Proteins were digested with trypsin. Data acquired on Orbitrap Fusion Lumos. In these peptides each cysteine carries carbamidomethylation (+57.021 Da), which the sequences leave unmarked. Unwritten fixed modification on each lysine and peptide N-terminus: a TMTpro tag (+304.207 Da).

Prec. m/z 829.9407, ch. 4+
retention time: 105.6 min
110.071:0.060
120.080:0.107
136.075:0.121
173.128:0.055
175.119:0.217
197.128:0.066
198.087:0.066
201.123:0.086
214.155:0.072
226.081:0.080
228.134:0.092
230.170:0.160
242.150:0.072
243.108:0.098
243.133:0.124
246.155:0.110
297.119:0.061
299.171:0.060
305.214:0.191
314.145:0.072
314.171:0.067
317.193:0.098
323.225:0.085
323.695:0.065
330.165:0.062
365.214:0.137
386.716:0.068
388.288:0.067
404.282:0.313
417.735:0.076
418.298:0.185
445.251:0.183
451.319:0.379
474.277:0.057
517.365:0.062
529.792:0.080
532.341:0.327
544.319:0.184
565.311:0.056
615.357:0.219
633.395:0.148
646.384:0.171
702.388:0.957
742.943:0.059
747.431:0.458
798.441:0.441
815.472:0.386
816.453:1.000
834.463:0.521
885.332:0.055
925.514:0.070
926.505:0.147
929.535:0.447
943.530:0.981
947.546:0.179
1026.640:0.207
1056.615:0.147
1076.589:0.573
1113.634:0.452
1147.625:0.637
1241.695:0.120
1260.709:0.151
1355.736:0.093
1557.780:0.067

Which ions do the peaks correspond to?
175.119 → y1
246.155 → y2
317.193 → y3
445.251 → y4
544.319 → y5
615.357 → y6
702.388 → y7
815.472 → y8
943.530 → y9
1056.615 → y10
1113.634 → y11
1241.695 → y12
1355.736 → y13
404.282 → b1
532.341 → b2
646.384 → b3
747.431 → b4
834.463 → b5
947.546 → b6
1076.589 → b7
1147.625 → b8
1260.709 → b9
798.441 → y8-NH3
925.514 → y9-H2O
926.505 → y9-NH3
816.453 → b5-H2O
929.535 → b6-H2O
173.128 → internal SL-CO
201.123 → internal SL
214.155 → internal IQ-CO
228.134 → internal VQ
242.150 → internal IQ
243.108 → internal QN
243.133 → internal LE
299.171 → internal QGI
314.145 → internal QNA
314.171 → internal LEA
330.165 → internal SLE
305.214 → cleaved tag

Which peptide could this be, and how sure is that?
VQNTSLEAIVQNASSDNQGIQLSAVQAAR (99%)